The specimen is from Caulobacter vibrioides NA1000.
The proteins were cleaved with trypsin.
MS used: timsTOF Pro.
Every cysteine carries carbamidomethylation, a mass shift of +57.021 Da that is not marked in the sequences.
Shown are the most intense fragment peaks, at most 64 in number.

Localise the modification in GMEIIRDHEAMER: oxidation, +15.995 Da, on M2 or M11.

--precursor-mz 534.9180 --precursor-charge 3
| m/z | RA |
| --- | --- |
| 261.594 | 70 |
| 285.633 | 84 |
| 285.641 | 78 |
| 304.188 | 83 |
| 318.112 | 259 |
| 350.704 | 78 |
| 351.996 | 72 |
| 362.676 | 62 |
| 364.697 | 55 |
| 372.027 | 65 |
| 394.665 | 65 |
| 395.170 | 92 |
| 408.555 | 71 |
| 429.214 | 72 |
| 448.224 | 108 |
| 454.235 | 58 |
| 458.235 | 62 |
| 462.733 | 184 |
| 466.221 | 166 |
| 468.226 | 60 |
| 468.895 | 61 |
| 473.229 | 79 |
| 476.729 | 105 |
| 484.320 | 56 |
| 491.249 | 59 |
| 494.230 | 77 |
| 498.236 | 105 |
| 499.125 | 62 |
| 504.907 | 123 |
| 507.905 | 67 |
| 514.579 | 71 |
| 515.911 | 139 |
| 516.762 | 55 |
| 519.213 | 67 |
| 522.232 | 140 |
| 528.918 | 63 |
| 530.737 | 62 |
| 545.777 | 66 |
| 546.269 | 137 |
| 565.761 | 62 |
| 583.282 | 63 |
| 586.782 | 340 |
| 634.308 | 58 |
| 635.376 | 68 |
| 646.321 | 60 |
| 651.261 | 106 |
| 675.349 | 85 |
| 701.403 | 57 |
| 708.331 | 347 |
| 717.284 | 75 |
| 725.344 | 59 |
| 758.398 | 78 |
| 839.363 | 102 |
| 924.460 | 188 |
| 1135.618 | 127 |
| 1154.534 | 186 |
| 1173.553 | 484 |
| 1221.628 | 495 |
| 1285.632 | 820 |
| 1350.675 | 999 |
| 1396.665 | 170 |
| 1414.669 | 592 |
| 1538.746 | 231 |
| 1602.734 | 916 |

GMEIIRDHEAM(ox)ER, with M11 as the site. The site that agrees with y9^2+ at 586.782, y10 at 1285.632 and y11 at 1414.669 is M11 and not M2.

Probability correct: 0.99
Peaks accounted for: y4 at 522.232, y6^2+ at 394.665, y9^2+ at 586.782, y10 at 1285.632, y10^3+ at 429.214, y11 at 1414.669, y12^3+ at 515.911, b3 at 318.112, b8^2+ at 476.729, y4-CH4SO at 458.235, y7-CH4SO at 839.363, y9-H2O at 1154.534, y10-CH4SO at 1221.628, y10-H2O^2+ at 634.308, y11-CH4SO at 1350.675, y11-H2O at 1396.665, b8-NH3^2+ at 468.226, parent-H2O^3+ at 528.918, parent at 1602.734